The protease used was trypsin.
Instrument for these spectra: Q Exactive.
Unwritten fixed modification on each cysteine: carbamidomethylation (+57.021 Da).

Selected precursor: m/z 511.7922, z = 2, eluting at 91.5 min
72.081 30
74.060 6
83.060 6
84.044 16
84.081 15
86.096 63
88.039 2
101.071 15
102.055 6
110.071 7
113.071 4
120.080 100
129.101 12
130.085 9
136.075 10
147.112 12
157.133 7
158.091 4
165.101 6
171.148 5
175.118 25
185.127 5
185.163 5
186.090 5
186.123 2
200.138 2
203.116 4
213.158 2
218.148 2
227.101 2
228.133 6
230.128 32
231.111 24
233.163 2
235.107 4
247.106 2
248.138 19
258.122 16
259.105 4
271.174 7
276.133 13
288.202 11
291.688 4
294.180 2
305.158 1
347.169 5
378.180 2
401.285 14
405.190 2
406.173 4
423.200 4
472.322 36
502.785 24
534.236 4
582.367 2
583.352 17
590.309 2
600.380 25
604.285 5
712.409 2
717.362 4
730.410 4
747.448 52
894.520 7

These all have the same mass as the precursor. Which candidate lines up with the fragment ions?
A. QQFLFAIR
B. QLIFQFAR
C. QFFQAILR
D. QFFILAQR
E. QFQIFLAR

It's C: QFFQAILR.

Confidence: near certain, 99%
Annotation: 175.118 -> y1 | 288.202 -> y2 | 401.285 -> y3 | 472.322 -> y4 | 600.380 -> y5 | 747.448 -> y6 | 894.520 -> y7 | 276.133 -> b2 | 423.200 -> b3 | 158.091 -> y1-NH3 | 271.174 -> y2-NH3 | 583.352 -> y5-NH3 | 258.122 -> b2-H2O | 259.105 -> b2-NH3 | 405.190 -> b3-H2O | 406.173 -> b3-NH3 | 534.236 -> b4-NH3 | 604.285 -> b5-H2O | 717.362 -> b6-H2O | 101.071 -> a1 | 248.138 -> a2 | 502.785 -> p-H2O++ | 157.133 -> int. AI-CO | 185.127 -> int. AI | 347.169 -> int. FQA | 84.044 -> imm Q-NH3 | 86.096 -> imm L/I | 120.080 -> imm F